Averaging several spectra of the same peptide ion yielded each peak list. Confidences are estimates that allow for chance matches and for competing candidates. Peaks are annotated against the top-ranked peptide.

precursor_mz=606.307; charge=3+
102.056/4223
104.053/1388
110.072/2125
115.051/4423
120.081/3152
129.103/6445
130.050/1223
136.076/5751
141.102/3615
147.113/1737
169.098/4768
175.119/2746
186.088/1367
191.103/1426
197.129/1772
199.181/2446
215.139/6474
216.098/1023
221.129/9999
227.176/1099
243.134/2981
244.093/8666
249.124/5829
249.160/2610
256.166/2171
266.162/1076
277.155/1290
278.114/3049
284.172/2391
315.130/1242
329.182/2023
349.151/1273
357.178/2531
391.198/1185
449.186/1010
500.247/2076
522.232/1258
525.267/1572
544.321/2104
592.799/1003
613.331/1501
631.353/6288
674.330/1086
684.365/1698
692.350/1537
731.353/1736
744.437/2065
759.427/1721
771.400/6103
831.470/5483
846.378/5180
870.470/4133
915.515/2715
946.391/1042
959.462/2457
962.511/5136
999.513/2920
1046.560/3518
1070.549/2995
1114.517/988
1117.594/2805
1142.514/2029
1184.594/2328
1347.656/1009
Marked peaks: [(244.093, "b3"), (129.103, "y1-H2O"), (771.400, "y7"), (136.076, "imm Y"), (115.051, "b2"), (102.056, "imm E"), (870.470, "y8"), (1070.549, "y10"), (999.513, "y9"), (357.178, "b4"), (284.172, "y2"), (1184.594, "y11"), (110.072, "imm H"), (500.247, "y4"), (329.182, "a4"), (147.113, "y1"), (684.365, "y6"), (613.331, "y5"), (349.151, "int. YNA"), (315.130, "int. NAE"), (391.198, "int. IYN"), (674.330, "y12++"), (266.162, "y2-H2O"), (216.098, "a3"), (1347.656, "y12"), (592.799, "y11++")]
Rank 1: GGEIIYNAEVSALSEHK (99%)
PTMs: none

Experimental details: This sample is of Escherichia coli origin. Note that fragmentation was by HCD.